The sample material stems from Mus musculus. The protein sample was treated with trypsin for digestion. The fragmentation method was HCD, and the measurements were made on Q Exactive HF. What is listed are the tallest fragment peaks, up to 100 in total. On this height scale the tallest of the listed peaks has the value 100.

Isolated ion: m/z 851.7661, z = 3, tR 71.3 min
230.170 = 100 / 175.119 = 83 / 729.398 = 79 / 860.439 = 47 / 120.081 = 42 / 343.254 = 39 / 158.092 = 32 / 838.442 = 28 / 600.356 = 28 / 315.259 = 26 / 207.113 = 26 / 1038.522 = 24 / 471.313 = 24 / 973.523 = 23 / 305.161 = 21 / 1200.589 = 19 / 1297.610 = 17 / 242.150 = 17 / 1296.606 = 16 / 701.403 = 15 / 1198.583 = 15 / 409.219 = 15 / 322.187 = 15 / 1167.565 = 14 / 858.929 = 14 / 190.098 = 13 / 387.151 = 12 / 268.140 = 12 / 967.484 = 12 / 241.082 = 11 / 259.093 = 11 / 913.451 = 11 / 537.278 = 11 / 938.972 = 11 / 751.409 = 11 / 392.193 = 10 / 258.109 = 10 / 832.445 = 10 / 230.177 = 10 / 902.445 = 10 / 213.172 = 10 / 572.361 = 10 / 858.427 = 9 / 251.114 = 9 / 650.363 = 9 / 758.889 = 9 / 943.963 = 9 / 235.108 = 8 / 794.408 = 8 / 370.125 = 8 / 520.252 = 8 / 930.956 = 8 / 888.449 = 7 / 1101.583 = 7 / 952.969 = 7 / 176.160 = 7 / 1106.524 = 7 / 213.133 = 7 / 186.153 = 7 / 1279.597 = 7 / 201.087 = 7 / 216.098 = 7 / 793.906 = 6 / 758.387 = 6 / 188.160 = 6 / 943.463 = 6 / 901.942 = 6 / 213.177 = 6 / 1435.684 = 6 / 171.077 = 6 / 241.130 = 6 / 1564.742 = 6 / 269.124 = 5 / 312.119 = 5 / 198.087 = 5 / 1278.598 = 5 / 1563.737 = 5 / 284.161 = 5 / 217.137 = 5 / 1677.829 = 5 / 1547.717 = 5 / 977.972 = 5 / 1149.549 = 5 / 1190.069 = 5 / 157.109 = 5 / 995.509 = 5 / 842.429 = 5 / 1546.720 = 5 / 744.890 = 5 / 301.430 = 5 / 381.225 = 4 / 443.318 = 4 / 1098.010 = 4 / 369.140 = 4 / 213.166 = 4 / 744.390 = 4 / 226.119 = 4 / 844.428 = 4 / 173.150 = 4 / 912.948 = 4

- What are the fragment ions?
  m/z 230.170: tag ion
m/z 175.119: y1
m/z 729.398: b4
m/z 860.439: b5
m/z 120.081: immonium F
m/z 343.254: b1
m/z 158.092: y1-NH3
m/z 838.442: y7
m/z 600.356: b3
m/z 315.259: a1
m/z 207.113: internal SF-CO
m/z 1038.522: y9
m/z 471.313: b2
m/z 973.523: b6
m/z 305.161: y2-NH3
m/z 1297.610: y11 isotope
m/z 242.150: internal LQ
m/z 1296.606: y11
m/z 701.403: a4
m/z 409.219: y3
m/z 322.187: y2
m/z 1167.565: y10
m/z 858.929: b12 2+ isotope
m/z 387.151: internal QEE
m/z 967.484: y8
m/z 241.082: internal EE-H2O
m/z 259.093: internal EE
m/z 537.278: y4
m/z 751.409: y6
m/z 392.193: y3-NH3
m/z 258.109: internal QE
m/z 832.445: a5
m/z 902.445: b13 2+ isotope
m/z 572.361: a3
m/z 858.427: b12 2+
m/z 650.363: y5
m/z 758.889: b10 2+ isotope
m/z 943.963: b14-H2O 2+ isotope
m/z 235.108: internal SF
m/z 794.408: b11 2+ isotope
m/z 520.252: y4-NH3
m/z 1101.583: b7
m/z 1279.597: y11-H2O isotope
m/z 201.087: internal EA
m/z 216.098: internal QS
m/z 793.906: b11 2+
m/z 758.387: b10 2+
m/z 943.463: b14-H2O 2+
m/z 901.942: b13 2+
m/z 1435.684: y12-NH3
m/z 1564.742: y13-NH3 isotope
m/z 198.087: internal QS-H2O
m/z 1278.598: y11-H2O
m/z 1563.737: y13-NH3
m/z 1149.549: y10-H2O
m/z 157.109: y1-H2O
m/z 842.429: b5-H2O
m/z 443.318: a2
m/z 369.140: internal QEE-H2O
m/z 912.948: y15 2+

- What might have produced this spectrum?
  [TMT6plex]-LQEEMLQREEAESTLQSFR
Confidence in the match: almost certain, 99%
Next best: none

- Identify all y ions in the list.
  y1, y2, y3, y4, y5, y6, y7, y8, y9, y10, y11 and y15.

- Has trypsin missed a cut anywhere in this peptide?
  It contains 1, located after R8.

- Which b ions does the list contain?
  b1, b2, b3, b4, b5, b6, b7, b10, b11, b12 and b13.

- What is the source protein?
  Vimentin (Vim, P20152), residues 189 to 207.